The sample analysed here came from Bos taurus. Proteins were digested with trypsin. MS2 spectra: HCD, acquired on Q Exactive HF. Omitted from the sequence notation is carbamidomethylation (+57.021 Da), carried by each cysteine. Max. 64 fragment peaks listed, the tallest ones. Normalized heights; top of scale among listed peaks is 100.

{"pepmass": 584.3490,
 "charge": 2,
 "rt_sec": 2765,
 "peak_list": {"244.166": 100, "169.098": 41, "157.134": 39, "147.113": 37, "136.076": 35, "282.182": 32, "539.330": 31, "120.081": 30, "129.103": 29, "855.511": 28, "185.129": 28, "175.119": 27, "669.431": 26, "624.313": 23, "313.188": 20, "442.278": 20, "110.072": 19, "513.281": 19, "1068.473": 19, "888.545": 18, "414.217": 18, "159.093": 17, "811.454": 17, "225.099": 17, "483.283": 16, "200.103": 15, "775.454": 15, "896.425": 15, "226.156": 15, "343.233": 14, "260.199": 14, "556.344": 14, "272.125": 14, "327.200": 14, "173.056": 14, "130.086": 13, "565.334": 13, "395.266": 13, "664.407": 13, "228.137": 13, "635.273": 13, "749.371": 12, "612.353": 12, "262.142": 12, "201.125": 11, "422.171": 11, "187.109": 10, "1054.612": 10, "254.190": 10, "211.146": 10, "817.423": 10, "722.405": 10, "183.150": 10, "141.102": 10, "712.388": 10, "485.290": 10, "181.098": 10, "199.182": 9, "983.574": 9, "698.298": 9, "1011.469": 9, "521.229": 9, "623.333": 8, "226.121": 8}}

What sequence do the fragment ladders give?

Precursor (2+) at m/z 584.3490: neutral mass 1166.683 Da.

y series, reading in from the C-terminus, initial value water plus a proton (19.018):
y1 147.113: +128.095 = K
y2 244.166: +97.053 = P
y3 343.233: +99.067 = V
y5 556.344: +213.111 = tentatively G + R, or N + V, order unknown
y6 669.431: +113.087 = L/I
y7 855.511: +186.080 = W
y8 983.574: +128.063 = Q
y9 1054.612: +71.038 = A
From the end of the y ladder to the whole peptide (MH+): 113.08 = L/I

b series read N-terminus first; origin at a proton (1.007):
b2 185.129: +184.122 = tentatively A + L/I, order unknown
b3 313.188: +128.059 = Q
b5 612.353: +299.165 = tentatively L/I + W, order unknown

These singly charged ions give only part of the sequence: LAQWL[gap 213.111]VPK. L stands for leucine or isoleucine, which have the same mass.

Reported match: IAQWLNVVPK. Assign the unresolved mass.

213.111 = NV (calculated 213.111)
Whole peptide: calculated 1166.681 Da, measured 1166.683.

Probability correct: 99%
Ion assignments:
* 244.17 = y2+
* 157.13 = a2+
* 147.11 = y1+
* 129.10 = y1-H2O+
* 855.51 = y7+
* 185.13 = b2+
* 669.43 = y6+
* 313.19 = b3+
* 513.28 = WLNV internal
* 414.22 = WLN internal
* 159.09 = immonium W
* 226.16 = y2-H2O+
* 343.23 = y3+
* 556.34 = y5+
* 130.09 = y1-NH3+
* 612.35 = b5+
* 1054.61 = y9+
* 983.57 = y8+